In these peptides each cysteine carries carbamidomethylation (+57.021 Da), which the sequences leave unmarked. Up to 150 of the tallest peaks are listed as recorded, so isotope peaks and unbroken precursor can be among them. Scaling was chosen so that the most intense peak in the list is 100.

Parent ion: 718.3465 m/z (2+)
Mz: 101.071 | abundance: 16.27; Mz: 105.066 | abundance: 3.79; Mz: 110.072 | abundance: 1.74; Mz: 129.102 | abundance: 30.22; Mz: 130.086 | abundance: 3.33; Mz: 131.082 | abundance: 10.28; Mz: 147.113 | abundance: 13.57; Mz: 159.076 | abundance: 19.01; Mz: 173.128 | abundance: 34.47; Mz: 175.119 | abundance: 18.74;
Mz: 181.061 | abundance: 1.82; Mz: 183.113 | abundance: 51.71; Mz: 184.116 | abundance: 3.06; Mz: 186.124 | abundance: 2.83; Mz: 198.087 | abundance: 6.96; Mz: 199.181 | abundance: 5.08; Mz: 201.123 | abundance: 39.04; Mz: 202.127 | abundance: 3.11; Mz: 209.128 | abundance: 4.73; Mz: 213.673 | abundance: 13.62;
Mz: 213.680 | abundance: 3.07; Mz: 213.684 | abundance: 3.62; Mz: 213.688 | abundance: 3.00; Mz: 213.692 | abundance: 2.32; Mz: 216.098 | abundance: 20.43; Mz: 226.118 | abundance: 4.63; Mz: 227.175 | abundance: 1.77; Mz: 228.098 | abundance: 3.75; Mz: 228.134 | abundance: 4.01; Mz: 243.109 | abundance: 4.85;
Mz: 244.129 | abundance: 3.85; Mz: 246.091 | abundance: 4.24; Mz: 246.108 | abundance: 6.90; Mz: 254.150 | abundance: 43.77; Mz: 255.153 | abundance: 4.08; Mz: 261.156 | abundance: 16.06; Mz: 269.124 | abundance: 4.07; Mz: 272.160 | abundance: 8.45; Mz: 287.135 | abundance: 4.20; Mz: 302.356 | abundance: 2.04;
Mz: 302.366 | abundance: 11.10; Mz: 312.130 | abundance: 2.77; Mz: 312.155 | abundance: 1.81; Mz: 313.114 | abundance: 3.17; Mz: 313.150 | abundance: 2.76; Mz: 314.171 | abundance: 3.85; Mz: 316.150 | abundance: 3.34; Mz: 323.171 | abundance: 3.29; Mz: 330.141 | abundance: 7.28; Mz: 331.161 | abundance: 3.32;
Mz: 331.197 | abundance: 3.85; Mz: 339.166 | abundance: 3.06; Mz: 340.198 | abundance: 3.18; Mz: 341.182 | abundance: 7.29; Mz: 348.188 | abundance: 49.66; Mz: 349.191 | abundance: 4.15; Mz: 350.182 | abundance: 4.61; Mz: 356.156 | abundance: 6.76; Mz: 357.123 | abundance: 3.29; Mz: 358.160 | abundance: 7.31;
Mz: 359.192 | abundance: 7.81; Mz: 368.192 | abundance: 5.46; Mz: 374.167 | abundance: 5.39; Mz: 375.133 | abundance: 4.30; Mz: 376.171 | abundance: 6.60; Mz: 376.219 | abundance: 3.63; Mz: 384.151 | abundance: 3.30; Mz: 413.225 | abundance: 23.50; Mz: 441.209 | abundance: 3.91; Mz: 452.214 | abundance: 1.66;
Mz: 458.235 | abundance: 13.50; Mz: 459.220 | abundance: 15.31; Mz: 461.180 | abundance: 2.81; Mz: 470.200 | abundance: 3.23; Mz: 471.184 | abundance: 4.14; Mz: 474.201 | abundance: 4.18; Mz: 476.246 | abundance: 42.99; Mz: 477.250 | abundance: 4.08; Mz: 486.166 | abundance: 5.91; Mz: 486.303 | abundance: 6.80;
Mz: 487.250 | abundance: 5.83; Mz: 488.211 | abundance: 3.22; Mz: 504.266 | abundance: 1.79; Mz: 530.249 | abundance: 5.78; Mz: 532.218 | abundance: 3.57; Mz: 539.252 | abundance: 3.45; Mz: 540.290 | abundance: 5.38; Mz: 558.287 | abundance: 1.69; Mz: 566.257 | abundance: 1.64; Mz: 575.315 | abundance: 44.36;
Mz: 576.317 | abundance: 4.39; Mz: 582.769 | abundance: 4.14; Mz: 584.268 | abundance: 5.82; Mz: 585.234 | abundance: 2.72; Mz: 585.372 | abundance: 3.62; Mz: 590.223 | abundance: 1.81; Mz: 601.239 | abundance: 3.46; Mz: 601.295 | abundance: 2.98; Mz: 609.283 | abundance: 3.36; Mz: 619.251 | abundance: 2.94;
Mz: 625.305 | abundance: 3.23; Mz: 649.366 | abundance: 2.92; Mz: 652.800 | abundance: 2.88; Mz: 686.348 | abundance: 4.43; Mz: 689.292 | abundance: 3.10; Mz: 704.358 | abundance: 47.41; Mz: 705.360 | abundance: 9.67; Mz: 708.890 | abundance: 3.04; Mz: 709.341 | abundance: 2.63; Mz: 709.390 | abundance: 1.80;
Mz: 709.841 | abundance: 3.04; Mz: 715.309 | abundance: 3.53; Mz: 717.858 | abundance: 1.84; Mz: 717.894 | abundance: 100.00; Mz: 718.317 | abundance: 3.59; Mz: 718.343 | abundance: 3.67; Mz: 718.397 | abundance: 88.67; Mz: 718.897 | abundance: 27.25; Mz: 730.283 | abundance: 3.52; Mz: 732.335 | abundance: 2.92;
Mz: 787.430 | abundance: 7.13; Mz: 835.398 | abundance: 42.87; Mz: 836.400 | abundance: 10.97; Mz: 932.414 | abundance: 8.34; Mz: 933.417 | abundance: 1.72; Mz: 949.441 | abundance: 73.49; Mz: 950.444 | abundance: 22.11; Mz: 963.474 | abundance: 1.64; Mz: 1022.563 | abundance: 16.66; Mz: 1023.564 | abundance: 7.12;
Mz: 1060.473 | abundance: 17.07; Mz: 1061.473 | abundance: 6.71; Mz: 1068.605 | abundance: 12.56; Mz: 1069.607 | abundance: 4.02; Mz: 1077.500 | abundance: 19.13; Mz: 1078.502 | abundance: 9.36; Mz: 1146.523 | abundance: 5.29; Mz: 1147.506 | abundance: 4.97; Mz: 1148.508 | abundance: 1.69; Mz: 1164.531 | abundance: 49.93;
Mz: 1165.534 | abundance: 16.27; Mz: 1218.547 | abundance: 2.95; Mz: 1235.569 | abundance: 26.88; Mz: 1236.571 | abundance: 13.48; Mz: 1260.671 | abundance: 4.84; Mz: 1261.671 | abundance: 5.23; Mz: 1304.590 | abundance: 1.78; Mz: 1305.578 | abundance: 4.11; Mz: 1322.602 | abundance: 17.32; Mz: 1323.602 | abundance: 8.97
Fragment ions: 147.11 [y1+] | 261.16 [y2+] | 348.19 [y3+] | 476.25 [y4+] | 575.32 [y5+] | 704.36 [y6+] | 835.40 [y7+] | 949.44 [y8+] | 1077.50 [y9+] | 539.25 [y9++] | 1164.53 [y10+] | 582.77 [y10++] | 1235.57 [y11+] | 1322.60 [y12+] | 201.12 [b2+] | 272.16 [b3+] | 359.19 [b4+] | 487.25 [b5+] | 601.30 [b6+] | 732.34 [b7+] | 129.10 [y1-H2O+] | 130.09 [y1-NH3+] | 244.13 [y2-NH3+] | 331.16 [y3-NH3+] | 458.24 [y4-H2O+] | 459.22 [y4-NH3+] | 558.29 [y5-NH3+] | 686.35 [y6-H2O+] | 932.41 [y8-NH3+] | 1060.47 [y9-NH3+] | 530.25 [y9-H2O++] | 1146.52 [y10-H2O+] | 1147.51 [y10-NH3+] | 1218.55 [y11-NH3+] | 609.28 [y11-H2O++] | 1304.59 [y12-H2O+] | 1305.58 [y12-NH3+] | 652.80 [y12-H2O++] | 183.11 [b2-H2O+] | 254.15 [b3-H2O+] | 341.18 [b4-H2O+] | 584.27 [b6-NH3+] | 715.31 [b7-NH3+] | 173.13 [a2+] | 331.20 [a4+] | 709.34 [parent-H2O++] | 718.34 [parent++] | 131.08 [int SA-CO] | 159.08 [int SA] | 198.09 [int SQ-H2O] | 216.10 [int SQ] | 228.10 [int SAS-H2O] | 228.13 [int VQ] | 243.11 [int QN] | 246.09 [int NM] | 246.11 [int SAS] | 269.12 [int ASQ-H2O] | 287.14 [int ASQ] | 312.13 [int SQN-H2O] | 330.14 [int SQN] | 357.12 [int NME-H2O] | 374.17 [int SASQ] | 375.13 [int NME] | 461.18 [int SQNM] | 474.20 [int NMEV] | 101.07 [Q immonium] | 184.12 [b2-H2O+ isotope] | 202.13 [b2+ isotope] | 255.15 [b3-H2O+ isotope] | 349.19 [y3+ isotope] | 477.25 [y4+ isotope] | 576.32 [y5+ isotope] | 705.36 [y6+ isotope] | 709.84 [parent-H2O++ isotope] | 836.40 [y7+ isotope] | 933.42 [y8-NH3+ isotope] | 950.44 [y8+ isotope] | 1061.47 [y9-NH3+ isotope] | 1078.50 [y9+ isotope] | 1148.51 [y10-NH3+ isotope] | 1165.53 [y10+ isotope] | 1236.57 [y11+ isotope] | 1323.60 [y12+ isotope]
Possible peptides:
  ISASQNMEVQSNK [99%]
Modified residues: none; Chemical formula: C57H98N18O23S; Precursor neutral mass: 1434.678 Da; Order not shown by the fragments: none

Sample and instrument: The sample was obtained from Legionella pneumophila. Proteins were subjected to digestion with trypsin. Spectra were recorded on Q Exactive using HCD fragmentation.